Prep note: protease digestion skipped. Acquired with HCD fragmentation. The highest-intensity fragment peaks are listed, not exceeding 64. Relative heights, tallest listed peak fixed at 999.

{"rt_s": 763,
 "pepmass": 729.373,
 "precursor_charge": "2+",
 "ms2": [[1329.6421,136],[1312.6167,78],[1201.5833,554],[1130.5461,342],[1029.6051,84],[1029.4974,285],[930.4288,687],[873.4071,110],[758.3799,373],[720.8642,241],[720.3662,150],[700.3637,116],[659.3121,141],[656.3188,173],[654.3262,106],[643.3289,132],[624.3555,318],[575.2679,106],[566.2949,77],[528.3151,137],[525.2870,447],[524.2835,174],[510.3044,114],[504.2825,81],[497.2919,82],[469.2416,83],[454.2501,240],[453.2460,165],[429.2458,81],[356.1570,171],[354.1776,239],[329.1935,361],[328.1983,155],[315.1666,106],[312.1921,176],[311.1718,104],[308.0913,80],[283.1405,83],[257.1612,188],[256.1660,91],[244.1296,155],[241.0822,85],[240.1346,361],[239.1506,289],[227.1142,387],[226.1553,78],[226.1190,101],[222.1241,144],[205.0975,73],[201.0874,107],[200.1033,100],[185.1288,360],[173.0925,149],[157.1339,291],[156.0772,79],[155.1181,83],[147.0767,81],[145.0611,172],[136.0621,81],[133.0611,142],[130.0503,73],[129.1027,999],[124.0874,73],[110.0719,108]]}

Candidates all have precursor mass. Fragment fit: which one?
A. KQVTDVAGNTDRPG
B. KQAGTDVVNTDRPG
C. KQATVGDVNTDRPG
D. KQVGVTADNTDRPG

Choose C, KQATVGDVNTDRPG.

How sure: 99%
Labelled peaks: 173.0925 = y2, 200.1033 = internal-QA, 239.1506 = b2-H2O, 240.1346 = b2-NH3, 257.1612 = b2, 311.1718 = b3-NH3, 315.1666 = internal-VNT, 328.1983 = b3, 329.1935 = y3, 429.2458 = b4, 510.3044 = b5-H2O, 528.3151 = b5, 643.3289 = b12^2, 656.3188 = y13-H2O^2, 659.3121 = y6, 700.3637 = b7, 720.3662 = prec-H2O^2, 720.8642 = prec-NH3^2, 758.3799 = y7, 873.4071 = y8, 930.4288 = y9, 1029.4974 = y10, 1130.5461 = y11, 1201.5833 = y12, 1312.6167 = y13-NH3, 1329.6421 = y13